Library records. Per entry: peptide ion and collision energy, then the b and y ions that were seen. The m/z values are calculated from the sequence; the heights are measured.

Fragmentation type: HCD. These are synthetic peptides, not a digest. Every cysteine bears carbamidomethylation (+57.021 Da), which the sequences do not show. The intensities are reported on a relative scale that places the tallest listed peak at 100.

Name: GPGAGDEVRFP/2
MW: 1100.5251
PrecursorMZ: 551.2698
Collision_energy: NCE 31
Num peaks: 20
116.071 10 y1
155.081 32 b2
212.103 40 b3
263.139 6 y2
283.140 26 b4
340.162 4 b5
419.240 13 y3
420.204 2 b9++
455.188 3 b6
493.738 2 b10++
518.309 20 y4
522.759 45 y10++
647.351 24 y5
683.299 1 b8
762.378 20 y6
819.400 100 y7
839.401 5 b9
890.437 28 y8
947.458 79 y9
986.469 3 b10

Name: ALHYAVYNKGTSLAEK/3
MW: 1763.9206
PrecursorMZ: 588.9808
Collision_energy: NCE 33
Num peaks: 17
147.113 81 y1
276.155 14 y2
322.187 54 b3
347.193 18 y3
474.261 19 y9++
547.309 16 y5
555.793 12 y10++
556.288 60 b5
640.846 28 y12++
648.356 16 y6
655.356 43 b6
705.378 100 y7
722.378 40 y13++
790.907 20 y14++
818.420 20 b7
833.473 19 y8
1305.659 13 b12

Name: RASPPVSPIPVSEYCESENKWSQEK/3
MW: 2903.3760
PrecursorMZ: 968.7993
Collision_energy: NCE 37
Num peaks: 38
147.113 9 y1
206.619 5 b4++
228.146 3 b2
255.145 14 b5++
276.155 8 y2
304.679 3 b6++
315.178 12 b3
348.195 11 b7++
396.722 17 b8++
404.214 3 y3
412.230 3 b4
453.264 2 b9++
491.246 26 y4
501.790 7 b10++
568.273 2 y9++
608.352 26 b6
632.794 2 y10++
695.383 64 b7
712.809 3 y11++
792.436 6 b8
794.341 4 y12++
805.420 8 y6
905.520 100 b9
919.463 11 y7
1000.439 4 y16++
1048.506 5 y8
1101.641 9 b11
1135.538 13 y9
1188.674 4 b12
1264.580 7 y10
1317.716 11 b13
1424.611 8 y11
1480.779 2 b14
1587.674 5 y12
1716.717 2 y13
1803.749 3 y14
1902.817 2 y15
1999.870 3 y16

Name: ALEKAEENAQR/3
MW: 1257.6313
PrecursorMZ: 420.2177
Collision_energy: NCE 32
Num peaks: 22
175.119 27 y1
185.128 24 b2
187.611 1 y3++
244.632 1 y4++
303.178 27 y2
314.171 2 b3
374.215 40 y3
442.266 6 b4
473.241 32 y8++
478.738 1 b9++
488.258 46 y4
513.303 5 b5
537.762 15 y9++
594.304 7 y10++
617.300 32 y5
642.346 7 b6
746.343 42 y6
771.388 5 b7
817.380 100 y7
885.431 1 b8
945.475 7 y8
1074.517 1 y9

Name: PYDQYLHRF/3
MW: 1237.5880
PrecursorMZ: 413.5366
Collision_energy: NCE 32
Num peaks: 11
166.086 21 y1
230.127 32 y3++
261.123 16 b2
322.187 37 y2
376.150 22 b3
459.246 100 y3
504.209 24 b4
572.330 69 y4
735.394 60 y5
863.452 17 y6
978.479 17 y7

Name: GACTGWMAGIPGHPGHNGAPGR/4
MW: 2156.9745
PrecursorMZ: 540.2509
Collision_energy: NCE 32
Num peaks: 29
129.066 4 b2
175.119 2 y1
232.140 1 y2
289.096 5 b3
329.193 5 y3
333.834 1 y10+++
354.680 2 y7++
385.192 17 y12+++
390.144 1 b4
431.718 15 y9++
447.166 1 b5
457.252 4 y5
500.247 6 y10++
528.758 4 y11++
571.295 4 y6
577.284 100 y12++
623.969 1 y19+++
633.245 3 b6
633.826 4 y13++
662.337 12 y14++
697.311 1 b14++
697.855 18 y15++
708.354 2 y7
763.376 8 y16++
862.428 34 y9
884.926 1 y18++
892.344 4 b9
1056.508 1 y11
1153.561 4 y12

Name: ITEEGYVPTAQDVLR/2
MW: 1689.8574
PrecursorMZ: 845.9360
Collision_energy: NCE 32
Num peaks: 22
175.119 4 y1
215.139 4 b2
288.203 2 y2
344.182 1 b3
387.271 5 y3
450.251 3 y8++
473.224 2 b4
499.785 1 y9++
502.298 1 y4
530.246 2 b5
630.357 2 y5
693.309 3 b6
701.394 2 y6
792.377 1 b7
802.442 2 y7
899.495 100 y8
998.563 19 y9
1161.626 7 y10
1218.648 13 y11
1347.690 5 y12
1476.733 3 y13
1577.781 1 y14

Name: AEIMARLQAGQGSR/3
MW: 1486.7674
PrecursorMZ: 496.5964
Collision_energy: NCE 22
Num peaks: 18
175.119 1 y1
201.087 28 b2
314.171 8 b3
319.172 1 y3
445.212 1 b4
447.231 1 y4
457.250 1 b8++
486.770 4 y9++
492.768 1 b9++
504.252 4 y5
522.289 25 y10++
575.290 5 y6
587.809 68 y11++
644.351 100 y12++
672.350 1 b6
708.872 4 y13++
785.434 1 b7
913.492 1 b8

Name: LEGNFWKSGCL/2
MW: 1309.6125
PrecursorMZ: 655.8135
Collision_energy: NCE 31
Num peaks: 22
132.102 14 y1
243.134 100 b2
292.133 23 y2
300.155 19 b3
349.154 3 y3
414.198 15 b4
436.186 9 y4
449.218 6 y7++
510.251 2 b9++
561.267 13 b5
564.281 89 y5
590.266 4 b10++
747.346 5 b6
750.360 90 y6
875.441 2 b7
897.429 37 y7
962.473 2 b8
1011.472 9 y8
1019.495 4 b9
1068.493 71 y9
1179.525 7 b10
1197.536 14 y10